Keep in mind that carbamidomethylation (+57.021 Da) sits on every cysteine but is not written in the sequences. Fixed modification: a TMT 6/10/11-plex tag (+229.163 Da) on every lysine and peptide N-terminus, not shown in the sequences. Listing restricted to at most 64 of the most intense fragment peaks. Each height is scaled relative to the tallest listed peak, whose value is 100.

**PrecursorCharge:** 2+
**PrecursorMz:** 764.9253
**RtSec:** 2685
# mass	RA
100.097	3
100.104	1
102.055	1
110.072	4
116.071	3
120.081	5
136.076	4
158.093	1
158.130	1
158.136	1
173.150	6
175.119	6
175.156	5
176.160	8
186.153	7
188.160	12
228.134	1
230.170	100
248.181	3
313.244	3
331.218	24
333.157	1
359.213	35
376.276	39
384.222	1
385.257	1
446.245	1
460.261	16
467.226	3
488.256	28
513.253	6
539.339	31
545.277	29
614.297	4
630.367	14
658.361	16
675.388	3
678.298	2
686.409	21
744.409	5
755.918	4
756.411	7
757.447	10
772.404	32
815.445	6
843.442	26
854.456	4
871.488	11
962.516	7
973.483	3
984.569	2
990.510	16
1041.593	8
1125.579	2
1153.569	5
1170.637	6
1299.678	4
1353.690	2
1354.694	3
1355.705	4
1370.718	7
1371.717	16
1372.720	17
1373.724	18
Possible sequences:
#1 EEGLNAFYK: very strong
Mods: only the fixed ones
Molecular formula: C65[13C]8H111N13[15N]2O20
Precursor mass error: +1.4 ppm
Intensity explained: 76%
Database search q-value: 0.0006
Order taken from the database: none
Fragment annotation:
mz,ion
102.055,immonium E
120.081,immonium F
136.076,immonium Y
228.134,internal-LN
230.170,intact tag
331.218,a(1)
333.157,internal-NAF
359.213,b(1)
376.276,y(1)
460.261,a(2)
488.256,b(2)
539.339,y(2)
545.277,b(3)
630.367,a(4)
658.361,b(4)
686.409,y(3)
744.409,a(5)
755.918,precursor-18^2
756.411,precursor-17^2
757.447,y(4)
772.404,b(5)
815.445,a(6)
843.442,b(6)
854.456,y(5)-17
871.488,y(5)
962.516,a(7)
973.483,b(7)-17
984.569,y(6)
990.510,b(7)
1041.593,y(7)
1125.579,a(8)
1153.569,b(8)
1170.637,y(8)

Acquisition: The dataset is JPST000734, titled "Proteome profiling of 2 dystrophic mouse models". Species of origin: Mus musculus. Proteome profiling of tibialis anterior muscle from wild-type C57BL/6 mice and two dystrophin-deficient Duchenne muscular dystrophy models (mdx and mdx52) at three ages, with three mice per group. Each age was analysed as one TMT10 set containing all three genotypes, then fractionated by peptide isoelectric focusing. Conditions of this sample: strain: C57BL/6 background; material: tibialis anterior muscle; health: mixed: healthy and Duchenne muscular dystrophy models; multiplexed genotypes: wild type, mdx, mdx52 (3 mice each); fraction: IEF fraction 24. Digestion protease: trypsin. Instrument and fragmentation method: Q Exactive, HCD.